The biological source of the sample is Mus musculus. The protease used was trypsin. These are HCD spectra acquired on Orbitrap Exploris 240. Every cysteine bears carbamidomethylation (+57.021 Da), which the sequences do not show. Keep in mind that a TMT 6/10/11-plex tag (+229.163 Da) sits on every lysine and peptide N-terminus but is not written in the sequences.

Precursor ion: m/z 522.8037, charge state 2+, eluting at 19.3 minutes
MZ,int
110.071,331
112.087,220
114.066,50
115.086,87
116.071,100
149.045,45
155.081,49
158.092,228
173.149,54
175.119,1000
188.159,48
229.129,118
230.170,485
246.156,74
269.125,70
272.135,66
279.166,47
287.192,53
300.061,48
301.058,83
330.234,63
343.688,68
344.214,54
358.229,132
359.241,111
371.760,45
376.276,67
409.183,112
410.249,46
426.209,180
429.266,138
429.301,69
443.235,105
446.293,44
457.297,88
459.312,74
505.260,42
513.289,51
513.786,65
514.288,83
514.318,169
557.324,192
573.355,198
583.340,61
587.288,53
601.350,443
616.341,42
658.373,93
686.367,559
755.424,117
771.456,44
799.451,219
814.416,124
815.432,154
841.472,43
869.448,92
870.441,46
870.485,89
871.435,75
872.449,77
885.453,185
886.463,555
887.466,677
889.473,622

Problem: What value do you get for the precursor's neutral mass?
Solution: 1043.593 Da = 2 × (m/z − 1.00728).

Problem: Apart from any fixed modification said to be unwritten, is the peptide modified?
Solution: None to report.

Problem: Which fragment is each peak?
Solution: 112.087: R-NH3 immonium | 158.092: y(1)-NH3 | 175.119: y(1) | 229.129: y(2)-NH3 | 230.170: whole tag | 246.156: y(2) | 330.234: a(1) | 358.229: b(1) | 359.241: y(3) | 429.266: b(2) | 514.288: precursor-NH3(2+) | 557.324: b(3) | 616.341: y(5) | 658.373: a(4) | 686.367: b(4) | 771.456: a(5) | 799.451: b(5) | 870.485: b(6)

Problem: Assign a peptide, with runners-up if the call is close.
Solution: QAQELAR
Confidence in the match: strong, 95%

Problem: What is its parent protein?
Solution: GTPase KRas (Kras, P32883), residues 129 to 135 (not unique: other genes encoding it, 1).

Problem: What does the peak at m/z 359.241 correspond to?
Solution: It is y(3) at m/z 359.241: the last 3 residues (LAR), charge 1+.